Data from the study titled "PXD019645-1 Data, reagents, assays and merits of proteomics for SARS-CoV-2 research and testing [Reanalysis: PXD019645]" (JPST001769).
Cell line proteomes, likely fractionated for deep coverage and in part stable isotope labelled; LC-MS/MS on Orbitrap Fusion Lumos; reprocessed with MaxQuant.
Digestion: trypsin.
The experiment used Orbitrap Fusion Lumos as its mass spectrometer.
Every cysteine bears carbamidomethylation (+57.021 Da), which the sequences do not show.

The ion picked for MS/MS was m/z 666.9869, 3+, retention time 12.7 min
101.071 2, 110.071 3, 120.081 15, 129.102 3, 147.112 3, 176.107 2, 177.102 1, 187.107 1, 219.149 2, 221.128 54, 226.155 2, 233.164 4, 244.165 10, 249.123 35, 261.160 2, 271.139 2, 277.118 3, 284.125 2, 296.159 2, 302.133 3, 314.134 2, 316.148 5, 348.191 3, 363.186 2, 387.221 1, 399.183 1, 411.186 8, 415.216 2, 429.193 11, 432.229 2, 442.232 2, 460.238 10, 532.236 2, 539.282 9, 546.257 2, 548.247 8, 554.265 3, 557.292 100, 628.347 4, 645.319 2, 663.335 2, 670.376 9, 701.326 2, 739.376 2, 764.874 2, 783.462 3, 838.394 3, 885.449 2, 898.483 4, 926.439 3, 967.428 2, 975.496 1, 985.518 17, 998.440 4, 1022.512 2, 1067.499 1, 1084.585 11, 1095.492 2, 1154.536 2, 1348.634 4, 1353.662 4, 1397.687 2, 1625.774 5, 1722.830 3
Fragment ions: 101.07 immonium Q | 110.07 immonium H | 120.08 immonium F | 129.10 y1-H2O | 147.11 y1 | 226.16 y2-H2O | 244.17 y2 | 249.12 a2 | 277.12 b2 | 432.23 y4 | 554.27 int PPMLD | 628.35 y6 | 739.38 y7-NH3 | 764.87 y13(2+) | 885.45 y8 | 926.44 y16(2+) | 1022.51 y9 | 1397.69 y12 | 1625.77 y14 | 1722.83 y15
Possible identities: {"FEPPMLDFHEQPVGMPK": "99%"}
Molecular formula: C92H135N21O25S2 | Theoretical neutral mass: 1997.9379 Da | Error: +0.5 ppm | Matched intensity: 25% | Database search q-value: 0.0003 | Order not fixed by the main ion series: L6-F8, E10-Q11, P12-V13, G14-M15
Likely co-fragmented peptide: TFVSDLLPPTDK, 2+, precursor 666.86. Ions: 348.19 b3 | 363.19 y3 | 460.24 y4 | 557.29 y5 | 663.34 b6 | 670.38 y6 | 783.46 y7 | 898.48 y8 | 985.52 y9 | 1084.59 y10